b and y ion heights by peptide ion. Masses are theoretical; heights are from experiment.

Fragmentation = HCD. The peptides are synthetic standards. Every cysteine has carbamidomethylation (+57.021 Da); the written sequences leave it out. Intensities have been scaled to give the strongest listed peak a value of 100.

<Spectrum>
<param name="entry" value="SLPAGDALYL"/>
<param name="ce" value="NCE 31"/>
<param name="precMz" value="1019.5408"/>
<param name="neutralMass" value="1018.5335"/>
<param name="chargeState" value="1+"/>
<mzs>201.123 295.165 298.176 369.213 541.262 612.299 651.335 725.383 819.425 888.446</mzs>
<intensities>10 17 10 4 7 66 3 26 100 7</intensities>
<ann>"b2" "y2" "b3" "b4" "b6" "b7" "y6" "b8" "y8" "b9"</ann>
</Spectrum>

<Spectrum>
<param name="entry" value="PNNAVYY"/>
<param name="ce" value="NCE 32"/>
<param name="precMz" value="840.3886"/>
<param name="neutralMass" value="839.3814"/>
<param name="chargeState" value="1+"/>
<mzs>212.103 326.146 345.145 397.183 496.251 659.315</mzs>
<intensities>26 54 4 100 21 4</intensities>
<ann>"b2" "b3" "y2" "b4" "b5" "b6"</ann>
</Spectrum>

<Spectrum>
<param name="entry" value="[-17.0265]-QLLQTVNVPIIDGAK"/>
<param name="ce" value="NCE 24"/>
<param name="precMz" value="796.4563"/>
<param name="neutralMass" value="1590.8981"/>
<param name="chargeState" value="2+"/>
<mzs>147.113 338.207 390.198 466.266 567.314 627.856 666.382 713.419 780.425 812.488 879.493 926.531 1025.599 1126.647</mzs>
<intensities>6 15 10 16 26 16 11 85 6 19 43 100 31 45</intensities>
<ann>"y1" "b3" "y4" "b4" "b5" "y12²⁺" "b6" "y7" "b7" "y8" "b8" "y9" "y10" "y11"</ann>
</Spectrum>

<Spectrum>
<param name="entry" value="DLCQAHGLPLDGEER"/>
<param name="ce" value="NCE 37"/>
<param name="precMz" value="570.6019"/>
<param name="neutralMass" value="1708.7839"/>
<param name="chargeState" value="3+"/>
<mzs>175.119 229.118 304.162 389.149 408.198 433.204 490.226 561.781 605.253 639.301 718.337 741.344 782.325 815.389 895.409 928.473 985.495 1122.554 1193.591</mzs>
<intensities>43 16 40 16 12 5 88 14 71 18 35 12 19 100 21 6 42 9 7</intensities>
<ann>"y1" "b2" "y2" "b3" "y7²⁺" "y3" "y4" "y10²⁺" "y5" "b12²⁺" "y6" "y13²⁺" "b7" "y7" "b8" "y8" "y9" "y10" "y11"</ann>
</Spectrum>

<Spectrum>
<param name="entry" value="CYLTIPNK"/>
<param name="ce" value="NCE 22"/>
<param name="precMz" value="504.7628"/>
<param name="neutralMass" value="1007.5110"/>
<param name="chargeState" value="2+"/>
<mzs>147.113 261.156 324.101 358.208 437.185 471.293 538.233 572.340 651.317 685.424 848.488</mzs>
<intensities>4 4 58 83 29 18 12 56 7 100 8</intensities>
<ann>"y1" "y2" "b2" "y3" "b3" "y4" "b4" "y5" "b5" "y6" "y7"</ann>
</Spectrum>

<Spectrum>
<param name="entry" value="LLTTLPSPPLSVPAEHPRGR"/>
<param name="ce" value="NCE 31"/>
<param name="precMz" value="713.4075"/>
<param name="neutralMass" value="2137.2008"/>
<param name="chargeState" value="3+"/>
<mzs>175.119 227.175 328.223 429.271 542.355 622.353 658.365 706.891 750.408 798.934 855.476 906.000 919.486 956.524 1105.586</mzs>
<intensities>4 9 2 4 1 4 5 26 8 100 7 4 5 10 2</intensities>
<ann>"y1" "b2" "b3" "b4" "b5" "y5" "y12²⁺" "y13²⁺" "y14²⁺" "y15²⁺" "y16²⁺" "y17²⁺" "y8" "y18²⁺" "y10"</ann>
</Spectrum>

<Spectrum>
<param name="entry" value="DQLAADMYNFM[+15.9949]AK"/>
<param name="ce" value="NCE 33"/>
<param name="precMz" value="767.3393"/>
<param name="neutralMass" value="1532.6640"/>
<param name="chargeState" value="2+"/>
<mzs>147.113 218.150 244.093 357.177 365.185 428.214 499.251 512.254 626.297 789.360 920.400 1035.427 1106.464 1177.502 1290.586</mzs>
<intensities>2 3 100 29 10 6 1 7 7 7 6 8 10 10 3</intensities>
<ann>"y1" "y2" "b2" "b3" "y3" "b4" "b5" "y4" "y5" "y6" "y7" "y8" "y9" "y10" "y11"</ann>
</Spectrum>